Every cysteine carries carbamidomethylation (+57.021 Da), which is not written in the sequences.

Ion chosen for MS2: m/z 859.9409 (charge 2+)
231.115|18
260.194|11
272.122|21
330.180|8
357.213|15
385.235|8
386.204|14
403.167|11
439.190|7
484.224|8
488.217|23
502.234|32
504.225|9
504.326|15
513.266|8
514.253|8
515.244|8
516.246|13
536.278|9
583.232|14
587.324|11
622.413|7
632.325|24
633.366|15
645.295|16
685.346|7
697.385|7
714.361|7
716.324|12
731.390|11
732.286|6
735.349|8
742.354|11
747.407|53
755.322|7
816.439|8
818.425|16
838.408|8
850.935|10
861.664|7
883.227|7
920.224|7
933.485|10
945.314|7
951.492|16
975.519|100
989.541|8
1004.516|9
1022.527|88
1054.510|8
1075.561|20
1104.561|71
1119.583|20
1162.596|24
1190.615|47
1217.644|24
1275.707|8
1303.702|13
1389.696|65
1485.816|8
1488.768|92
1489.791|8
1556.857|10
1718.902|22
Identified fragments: 260.194 = y2 +IK, 504.326 = y4 +MI, 633.366 = y5 +E, 747.407 = y6 +N, 975.519 = y8 +DI, 1104.561 = y9 +E, 1217.644 = y10 +L, 1389.696 = y12 +GD, 1488.768 = y13 +V, 231.115 = b2 +VM, 330.180 = b3 +V, 502.234 = b5 +GD, 484.224 = b5-H2O, 850.935 = precursor-H2O^2, 272.122 = int. VGD, 403.167 = int. MVGD, 488.217 = int. INEM
Top hit: VMVGDLEDINEMIIK
How sure: secure, 99%
Modifications: none | Elemental formula: C74H127N17O25S2 | Precursor error: +2.4 ppm | Explained intensity: 48% | Bond coverage: 9 of 14 | Source protein: Dystrophin (DMD, P11532) | Residues: 2498-2512 | Observed mass: 1717.867 Da | Order taken from the database: V1-M2, G4-D5, D8-I9, M12-I13, I14-K15

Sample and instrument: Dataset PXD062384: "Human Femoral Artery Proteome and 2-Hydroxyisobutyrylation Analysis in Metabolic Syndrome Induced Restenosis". The material is from Homo sapiens. Protein cleavage by trypsin. The instrument used was timsTOF Pro. Fragments with a clear isotope pattern were recalculated as singly charged ions.